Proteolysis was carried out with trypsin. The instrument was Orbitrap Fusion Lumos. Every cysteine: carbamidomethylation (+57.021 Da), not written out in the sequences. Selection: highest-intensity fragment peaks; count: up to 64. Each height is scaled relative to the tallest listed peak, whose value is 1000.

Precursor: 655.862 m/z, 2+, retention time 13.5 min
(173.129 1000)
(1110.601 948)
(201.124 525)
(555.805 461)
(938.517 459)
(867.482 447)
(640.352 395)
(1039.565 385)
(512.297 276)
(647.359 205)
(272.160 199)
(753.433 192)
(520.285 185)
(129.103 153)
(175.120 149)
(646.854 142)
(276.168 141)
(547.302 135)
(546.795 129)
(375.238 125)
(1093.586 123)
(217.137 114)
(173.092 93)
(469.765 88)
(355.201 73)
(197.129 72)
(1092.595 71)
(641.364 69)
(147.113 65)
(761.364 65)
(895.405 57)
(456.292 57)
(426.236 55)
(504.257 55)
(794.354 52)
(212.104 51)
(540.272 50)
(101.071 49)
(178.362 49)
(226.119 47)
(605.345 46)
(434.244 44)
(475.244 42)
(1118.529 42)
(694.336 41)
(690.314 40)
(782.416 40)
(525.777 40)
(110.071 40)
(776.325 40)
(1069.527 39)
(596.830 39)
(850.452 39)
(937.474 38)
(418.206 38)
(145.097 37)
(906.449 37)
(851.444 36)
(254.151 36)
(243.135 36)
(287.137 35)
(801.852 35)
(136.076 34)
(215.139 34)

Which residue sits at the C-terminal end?
R (arginine).

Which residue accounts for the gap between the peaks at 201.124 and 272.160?
With a residue mass of 71.037, alanine (A) matches the gap of 71.036.

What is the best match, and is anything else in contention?
* TVATANIQHVTR | high

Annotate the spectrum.
| m/z | ion |
|---|---|
| 175.120 | y1 |
| 276.168 | y2 |
| 375.238 | y3 |
| 512.297 | y4 |
| 640.352 | y5 |
| 753.433 | y6 |
| 867.482 | y7 |
| 434.244 | y7^2 |
| 938.517 | y8 |
| 469.765 | y8^2 |
| 1039.565 | y9 |
| 520.285 | y9^2 |
| 1110.601 | y10 |
| 555.805 | y10^2 |
| 605.345 | y11^2 |
| 201.124 | b2 |
| 272.160 | b3 |
| 850.452 | y7-NH3 |
| 1092.595 | y10-H2O |
| 1093.586 | y10-NH3 |
| 546.795 | y10-H2O^2 |
| 596.830 | y11-NH3^2 |
| 254.151 | b3-H2O |
| 355.201 | b4-H2O |
| 426.236 | b5-H2O |
| 540.272 | b6-H2O |
| 173.129 | a2 |
| 646.854 | precursor-H2O^2 |
| 647.359 | precursor-NH3^2 |
| 145.097 | AT-CO internal |
| 173.092 | AT internal |
| 287.137 | TAN internal |
| 101.071 | imm. Q |
| 110.071 | imm. H |

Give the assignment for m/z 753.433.
The peak at m/z 753.433 is the ion y6, which here means the last 6 residues (IQHVTR), charge 1+.

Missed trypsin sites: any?
Zero missed sites.